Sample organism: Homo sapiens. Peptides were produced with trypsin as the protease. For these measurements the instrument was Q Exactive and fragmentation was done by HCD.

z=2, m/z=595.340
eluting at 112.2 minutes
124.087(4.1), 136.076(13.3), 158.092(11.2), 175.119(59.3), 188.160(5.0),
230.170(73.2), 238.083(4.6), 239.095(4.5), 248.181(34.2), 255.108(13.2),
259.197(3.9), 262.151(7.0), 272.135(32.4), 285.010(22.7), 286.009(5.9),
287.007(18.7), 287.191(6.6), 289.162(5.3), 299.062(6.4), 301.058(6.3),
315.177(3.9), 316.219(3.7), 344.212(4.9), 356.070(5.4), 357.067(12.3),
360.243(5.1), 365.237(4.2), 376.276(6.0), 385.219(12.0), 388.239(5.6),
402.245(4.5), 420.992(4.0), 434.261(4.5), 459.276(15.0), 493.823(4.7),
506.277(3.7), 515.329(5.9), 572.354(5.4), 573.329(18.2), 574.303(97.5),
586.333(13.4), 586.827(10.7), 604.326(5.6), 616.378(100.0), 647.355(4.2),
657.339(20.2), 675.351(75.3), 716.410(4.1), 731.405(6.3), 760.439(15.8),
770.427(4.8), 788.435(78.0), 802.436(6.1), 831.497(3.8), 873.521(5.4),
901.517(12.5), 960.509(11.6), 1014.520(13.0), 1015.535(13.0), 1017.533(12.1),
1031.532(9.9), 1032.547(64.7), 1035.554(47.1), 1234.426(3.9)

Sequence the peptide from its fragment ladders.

Converting the precursor at m/z 595.340 (2+) to neutral mass gives 1188.665 Da.

y series read C-terminus first; origin at water plus a proton (19.018):
y1 175.119: +156.101 = R
y2 289.162: +114.043 = N
y3 402.245: +113.083 = L/I
y4 515.329: +113.084 = L/I
y5 616.378: +101.049 = T
y6 731.405: +115.027 = D
y7 802.436: +71.031 = A
Final y -> MH+: 387.24 = a gap that could be A + S, or G + T, after taking off the terminal +229.16

b ladder (N-terminus first), start = proton (1.007):
b1 287.191: +286.184 = G with the terminal +229.16
b2 388.239: +101.048 = T
b3 459.276: +71.037 = A
b4 574.303: +115.027 = D
b5 675.351: +101.048 = T
b6 788.435: +113.084 = L/I
b7 901.517: +113.082 = L/I
From the last b ion to the whole peptide (MH+ - H2O): 270.15 = a gap that could be N + R

The peptide that matches is [TMT6plex]-GTADTLLNR, with a calculated mass of 1188.667 Da. Telling L from I takes more than these masses.

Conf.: 0.99
Interpreted peaks:
* 616.38 = y5
* 574.30 = b4
* 788.44 = b6
* 675.35 = b5
* 230.17 = whole tag
* 175.12 = y1
* 272.14 = y2-NH3
* 657.34 = b5-H2O
* 760.44 = a6
* 459.28 = b3
* 586.33 = prec-H2O^2
* 901.52 = b7
* 385.22 = y3-NH3
* 158.09 = y1-NH3
* 586.83 = prec-NH3^2
* 287.19 = b1
* 731.41 = y6
* 802.44 = y7
* 515.33 = y4
* 388.24 = b2
* 873.52 = a7
* 289.16 = y2
* 360.24 = a2
* 770.43 = b6-H2O
* 402.25 = y3
* 647.36 = a5
* 259.20 = a1